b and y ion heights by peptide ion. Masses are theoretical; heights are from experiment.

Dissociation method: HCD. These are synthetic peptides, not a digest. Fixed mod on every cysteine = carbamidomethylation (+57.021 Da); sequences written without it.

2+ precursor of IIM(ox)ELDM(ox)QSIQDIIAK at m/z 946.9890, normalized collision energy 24
m/z: 147.113 | intensity: 17 | ion: y1
m/z: 218.150 | intensity: 70 | ion: y2
m/z: 227.175 | intensity: 13 | ion: b2
m/z: 331.234 | intensity: 77 | ion: y3
m/z: 374.211 | intensity: 46 | ion: b3
m/z: 444.318 | intensity: 18 | ion: y4
m/z: 503.253 | intensity: 61 | ion: b4
m/z: 559.345 | intensity: 27 | ion: y5
m/z: 581.810 | intensity: 1 | ion: y10^2+
m/z: 616.337 | intensity: 33 | ion: b5
m/z: 687.404 | intensity: 43 | ion: y6
m/z: 695.866 | intensity: 4 | ion: y12^2+
m/z: 731.364 | intensity: 22 | ion: b6
m/z: 760.387 | intensity: 2 | ion: y13^2+
m/z: 800.488 | intensity: 22 | ion: y7
m/z: 833.905 | intensity: 100 | ion: y14^2+
m/z: 878.400 | intensity: 14 | ion: b7
m/z: 887.520 | intensity: 53 | ion: y8
m/z: 890.447 | intensity: 17 | ion: y15^2+
m/z: 1006.458 | intensity: 21 | ion: b8
m/z: 1015.578 | intensity: 27 | ion: y9
m/z: 1093.490 | intensity: 12 | ion: b9
m/z: 1162.614 | intensity: 34 | ion: y10
m/z: 1206.574 | intensity: 9 | ion: b10
m/z: 1277.641 | intensity: 87 | ion: y11
m/z: 1334.633 | intensity: 7 | ion: b11
m/z: 1390.725 | intensity: 31 | ion: y12
m/z: 1449.660 | intensity: 14 | ion: b12
m/z: 1519.767 | intensity: 34 | ion: y13
m/z: 1562.744 | intensity: 15 | ion: b13
m/z: 1666.803 | intensity: 8 | ion: y14
m/z: 1675.828 | intensity: 10 | ion: b14
m/z: 1746.865 | intensity: 2 | ion: b15

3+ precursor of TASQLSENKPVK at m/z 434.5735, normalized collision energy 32
m/z: 147.113 | intensity: 40 | ion: y1
m/z: 173.092 | intensity: 67 | ion: b2
m/z: 246.181 | intensity: 8 | ion: y2
m/z: 260.124 | intensity: 2 | ion: b3
m/z: 293.190 | intensity: 7 | ion: y5^2+
m/z: 343.234 | intensity: 65 | ion: y3
m/z: 388.183 | intensity: 3 | ion: b4
m/z: 401.227 | intensity: 17 | ion: y7^2+
m/z: 457.769 | intensity: 17 | ion: y8^2+
m/z: 471.329 | intensity: 12 | ion: y4
m/z: 501.267 | intensity: 1 | ion: b5
m/z: 521.798 | intensity: 1 | ion: y9^2+
m/z: 565.314 | intensity: 28 | ion: y10^2+
m/z: 585.372 | intensity: 24 | ion: y5
m/z: 600.833 | intensity: 7 | ion: y11^2+
m/z: 714.414 | intensity: 20 | ion: y6
m/z: 801.446 | intensity: 100 | ion: y7
m/z: 914.531 | intensity: 71 | ion: y8

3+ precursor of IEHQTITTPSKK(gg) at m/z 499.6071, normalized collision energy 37
m/z: 243.134 | intensity: 3 | ion: b2
m/z: 261.156 | intensity: 2 | ion: y1
m/z: 287.171 | intensity: 27 | ion: y4^2+
m/z: 305.153 | intensity: 4 | ion: b5^2+
m/z: 337.695 | intensity: 2 | ion: y5^2+
m/z: 361.695 | intensity: 2 | ion: b6^2+
m/z: 380.193 | intensity: 18 | ion: b3
m/z: 388.219 | intensity: 1 | ion: y6^2+
m/z: 389.251 | intensity: 23 | ion: y2
m/z: 412.219 | intensity: 2 | ion: b7^2+
m/z: 476.283 | intensity: 31 | ion: y3
m/z: 508.251 | intensity: 15 | ion: b4
m/z: 573.336 | intensity: 100 | ion: y4
m/z: 609.299 | intensity: 36 | ion: b5
m/z: 674.383 | intensity: 11 | ion: y5
m/z: 722.383 | intensity: 11 | ion: b6
m/z: 775.431 | intensity: 11 | ion: y6
m/z: 823.431 | intensity: 2 | ion: b7

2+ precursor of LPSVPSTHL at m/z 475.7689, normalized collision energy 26
m/z: 211.144 | intensity: 10 | ion: b2
m/z: 269.161 | intensity: 4 | ion: y2
m/z: 277.650 | intensity: 5 | ion: y5^2+
m/z: 298.176 | intensity: 5 | ion: b3
m/z: 370.208 | intensity: 2 | ion: y3
m/z: 397.245 | intensity: 6 | ion: b4
m/z: 410.222 | intensity: 6 | ion: b8^2+
m/z: 419.227 | intensity: 100 | ion: y8^2+
m/z: 457.241 | intensity: 1 | ion: y4
m/z: 554.293 | intensity: 58 | ion: y5
m/z: 653.362 | intensity: 7 | ion: y6
m/z: 740.394 | intensity: 28 | ion: y7
m/z: 819.436 | intensity: 1 | ion: b8
m/z: 837.446 | intensity: 11 | ion: y8

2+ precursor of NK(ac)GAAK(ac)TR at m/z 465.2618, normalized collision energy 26
m/z: 175.119 | intensity: 2 | ion: y1
m/z: 276.167 | intensity: 4 | ion: y2
m/z: 285.156 | intensity: 45 | ion: b2
m/z: 342.177 | intensity: 6 | ion: b3
m/z: 408.240 | intensity: 8 | ion: y7^2+
m/z: 446.272 | intensity: 10 | ion: y3
m/z: 517.309 | intensity: 12 | ion: y4
m/z: 588.346 | intensity: 10 | ion: y5
m/z: 645.368 | intensity: 100 | ion: y6

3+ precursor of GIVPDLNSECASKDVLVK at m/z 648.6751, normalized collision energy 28
m/z: 147.113 | intensity: 3 | ion: y1
m/z: 171.113 | intensity: 16 | ion: b2
m/z: 246.181 | intensity: 2 | ion: y2
m/z: 270.181 | intensity: 9 | ion: b3
m/z: 458.334 | intensity: 2 | ion: y4
m/z: 618.319 | intensity: 2 | ion: y11^2+
m/z: 675.340 | intensity: 5 | ion: y12^2+
m/z: 731.882 | intensity: 10 | ion: y13^2+
m/z: 788.488 | intensity: 2 | ion: y7
m/z: 789.396 | intensity: 11 | ion: y14^2+
m/z: 837.922 | intensity: 100 | ion: y15^2+
m/z: 887.456 | intensity: 10 | ion: y16^2+
m/z: 1019.555 | intensity: 2 | ion: y9

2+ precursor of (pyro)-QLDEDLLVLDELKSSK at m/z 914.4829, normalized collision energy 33
m/z: 147.113 | intensity: 7 | ion: y1
m/z: 225.123 | intensity: 7 | ion: b2
m/z: 234.145 | intensity: 6 | ion: y2
m/z: 321.177 | intensity: 17 | ion: y3
m/z: 340.150 | intensity: 25 | ion: b3
m/z: 449.272 | intensity: 17 | ion: y4
m/z: 469.193 | intensity: 16 | ion: b4
m/z: 509.793 | intensity: 1 | ion: y9^2+
m/z: 562.356 | intensity: 11 | ion: y5
m/z: 584.220 | intensity: 100 | ion: b5
m/z: 622.877 | intensity: 3 | ion: y11^2+
m/z: 680.390 | intensity: 2 | ion: y12^2+
m/z: 691.398 | intensity: 12 | ion: y6
m/z: 697.304 | intensity: 40 | ion: b6
m/z: 744.911 | intensity: 2 | ion: y13^2+
m/z: 802.425 | intensity: 2 | ion: y14^2+
m/z: 806.425 | intensity: 22 | ion: y7
m/z: 810.388 | intensity: 14 | ion: b7
m/z: 909.456 | intensity: 4 | ion: b8
m/z: 919.509 | intensity: 50 | ion: y8
m/z: 1018.578 | intensity: 48 | ion: y9
m/z: 1131.662 | intensity: 27 | ion: y10
m/z: 1244.746 | intensity: 6 | ion: y11
m/z: 1359.773 | intensity: 3 | ion: y12

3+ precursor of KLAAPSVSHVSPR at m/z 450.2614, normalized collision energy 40
m/z: 175.119 | intensity: 26 | ion: y1
m/z: 242.186 | intensity: 7 | ion: b2
m/z: 272.172 | intensity: 20 | ion: y2
m/z: 298.169 | intensity: 28 | ion: y5^2+
m/z: 313.223 | intensity: 3 | ion: b3
m/z: 341.685 | intensity: 22 | ion: y6^2+
m/z: 359.204 | intensity: 57 | ion: y3
m/z: 384.261 | intensity: 9 | ion: b4
m/z: 391.219 | intensity: 14 | ion: y7^2+
m/z: 434.735 | intensity: 26 | ion: y8^2+
m/z: 458.272 | intensity: 84 | ion: y4
m/z: 483.262 | intensity: 74 | ion: y9^2+
m/z: 518.780 | intensity: 8 | ion: y10^2+
m/z: 554.299 | intensity: 1 | ion: y11^2+
m/z: 568.345 | intensity: 7 | ion: b6
m/z: 595.331 | intensity: 47 | ion: y5
m/z: 667.414 | intensity: 1 | ion: b7
m/z: 682.363 | intensity: 100 | ion: y6
m/z: 754.446 | intensity: 3 | ion: b8
m/z: 781.432 | intensity: 31 | ion: y7
m/z: 868.464 | intensity: 57 | ion: y8
m/z: 965.516 | intensity: 47 | ion: y9
m/z: 1036.553 | intensity: 7 | ion: y10
m/z: 1107.591 | intensity: 4 | ion: y11

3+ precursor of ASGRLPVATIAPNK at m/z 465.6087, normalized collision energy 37
m/z: 131.081 | intensity: 7 | ion: y2^2+
m/z: 147.113 | intensity: 10 | ion: y1
m/z: 159.076 | intensity: 5 | ion: b2
m/z: 243.145 | intensity: 8 | ion: b5^2+
m/z: 261.156 | intensity: 24 | ion: y2
m/z: 291.672 | intensity: 14 | ion: b6^2+
m/z: 322.192 | intensity: 2 | ion: y6^2+
m/z: 358.208 | intensity: 100 | ion: y3
m/z: 372.199 | intensity: 24 | ion: b4
m/z: 429.246 | intensity: 46 | ion: y4
m/z: 485.283 | intensity: 32 | ion: b5
m/z: 542.330 | intensity: 9 | ion: y5
m/z: 643.377 | intensity: 10 | ion: y6
m/z: 681.404 | intensity: 26 | ion: b7
m/z: 714.414 | intensity: 9 | ion: y7
m/z: 752.441 | intensity: 12 | ion: b8
m/z: 853.489 | intensity: 5 | ion: b9
m/z: 966.573 | intensity: 3 | ion: b10

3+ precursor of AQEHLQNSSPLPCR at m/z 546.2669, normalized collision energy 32
m/z: 175.119 | intensity: 4 | ion: y1
m/z: 200.103 | intensity: 5 | ion: b2
m/z: 216.605 | intensity: 4 | ion: y3^2+
m/z: 321.673 | intensity: 13 | ion: y5^2+
m/z: 335.150 | intensity: 1 | ion: y2
m/z: 354.177 | intensity: 2 | ion: b6^2+
m/z: 365.189 | intensity: 2 | ion: y6^2+
m/z: 411.199 | intensity: 5 | ion: b7^2+
m/z: 432.202 | intensity: 62 | ion: y3
m/z: 454.715 | intensity: 5 | ion: b8^2+
m/z: 466.204 | intensity: 5 | ion: b4
m/z: 545.286 | intensity: 9 | ion: y4
m/z: 579.289 | intensity: 7 | ion: b5
m/z: 642.339 | intensity: 100 | ion: y5
m/z: 707.347 | intensity: 11 | ion: b6
m/z: 729.371 | intensity: 11 | ion: y6
m/z: 816.403 | intensity: 2 | ion: y7
m/z: 821.390 | intensity: 7 | ion: b7
m/z: 908.422 | intensity: 3 | ion: b8
m/z: 930.446 | intensity: 2 | ion: y8
m/z: 995.454 | intensity: 3 | ion: b9

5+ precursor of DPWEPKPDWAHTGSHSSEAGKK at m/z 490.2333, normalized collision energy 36
m/z: 147.113 | intensity: 100 | ion: y1
m/z: 202.137 | intensity: 2 | ion: y4^2+
m/z: 213.087 | intensity: 65 | ion: b2
m/z: 275.208 | intensity: 15 | ion: y2
m/z: 310.174 | intensity: 7 | ion: y6^2+
m/z: 332.229 | intensity: 19 | ion: y3
m/z: 353.690 | intensity: 14 | ion: y7^2+
m/z: 363.516 | intensity: 2 | ion: y11^3+
m/z: 399.166 | intensity: 36 | ion: b3
m/z: 403.266 | intensity: 38 | ion: y4
m/z: 409.202 | intensity: 15 | ion: y12^3+
m/z: 422.220 | intensity: 10 | ion: y8^2+
m/z: 425.708 | intensity: 5 | ion: b7^2+
m/z: 432.881 | intensity: 5 | ion: y13^3+
m/z: 465.736 | intensity: 2 | ion: y9^2+
m/z: 483.222 | intensity: 10 | ion: b8^2+
m/z: 494.246 | intensity: 16 | ion: y10^2+
m/z: 494.908 | intensity: 14 | ion: y14^3+
m/z: 528.209 | intensity: 15 | ion: b4
m/z: 532.309 | intensity: 22 | ion: y5
m/z: 533.250 | intensity: 7 | ion: y15^3+
m/z: 544.770 | intensity: 35 | ion: y11^2+
m/z: 565.601 | intensity: 87 | ion: y16^3+
m/z: 608.299 | intensity: 12 | ion: y17^3+
m/z: 613.300 | intensity: 29 | ion: y12^2+
m/z: 619.341 | intensity: 30 | ion: y6
m/z: 640.650 | intensity: 9 | ion: y18^3+
m/z: 648.818 | intensity: 12 | ion: y13^2+
m/z: 682.298 | intensity: 3 | ion: b18^3+
m/z: 706.373 | intensity: 28 | ion: y7
m/z: 741.858 | intensity: 20 | ion: y14^2+
m/z: 753.357 | intensity: 3 | ion: b6
m/z: 799.371 | intensity: 14 | ion: y15^2+
m/z: 843.432 | intensity: 5 | ion: y8
m/z: 847.898 | intensity: 37 | ion: y16^2+
m/z: 987.485 | intensity: 6 | ion: y10
m/z: 1088.533 | intensity: 5 | ion: y11

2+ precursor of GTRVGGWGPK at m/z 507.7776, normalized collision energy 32
m/z: 147.113 | intensity: 11 | ion: y1
m/z: 159.076 | intensity: 6 | ion: b2
m/z: 244.166 | intensity: 57 | ion: y2
m/z: 301.187 | intensity: 40 | ion: y3
m/z: 315.178 | intensity: 10 | ion: b3
m/z: 386.198 | intensity: 6 | ion: b8^2+
m/z: 414.246 | intensity: 3 | ion: b4
m/z: 428.743 | intensity: 3 | ion: y8^2+
m/z: 434.725 | intensity: 6 | ion: b9^2+
m/z: 471.267 | intensity: 4 | ion: b5
m/z: 479.267 | intensity: 3 | ion: y9^2+
m/z: 487.266 | intensity: 5 | ion: y4
m/z: 528.289 | intensity: 12 | ion: b6
m/z: 544.288 | intensity: 4 | ion: y5
m/z: 601.309 | intensity: 19 | ion: y6
m/z: 700.378 | intensity: 19 | ion: y7
m/z: 714.368 | intensity: 28 | ion: b7
m/z: 771.390 | intensity: 100 | ion: b8
m/z: 856.479 | intensity: 2 | ion: y8

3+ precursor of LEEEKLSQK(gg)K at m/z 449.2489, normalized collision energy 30
m/z: 147.113 | intensity: 9 | ion: y1
m/z: 243.134 | intensity: 28 | ion: b2
m/z: 372.177 | intensity: 2 | ion: b3
m/z: 389.251 | intensity: 13 | ion: y2
m/z: 423.264 | intensity: 17 | ion: y6^2+
m/z: 487.785 | intensity: 18 | ion: y7^2+
m/z: 501.219 | intensity: 1 | ion: b4
m/z: 517.309 | intensity: 5 | ion: y3
m/z: 552.306 | intensity: 74 | ion: y8^2+
m/z: 600.317 | intensity: 1 | ion: b9^2+
m/z: 604.341 | intensity: 41 | ion: y4
m/z: 616.828 | intensity: 100 | ion: y9^2+
m/z: 629.314 | intensity: 4 | ion: b5
m/z: 717.425 | intensity: 24 | ion: y5
m/z: 845.520 | intensity: 6 | ion: y6
m/z: 957.489 | intensity: 2 | ion: b8
m/z: 974.563 | intensity: 3 | ion: y7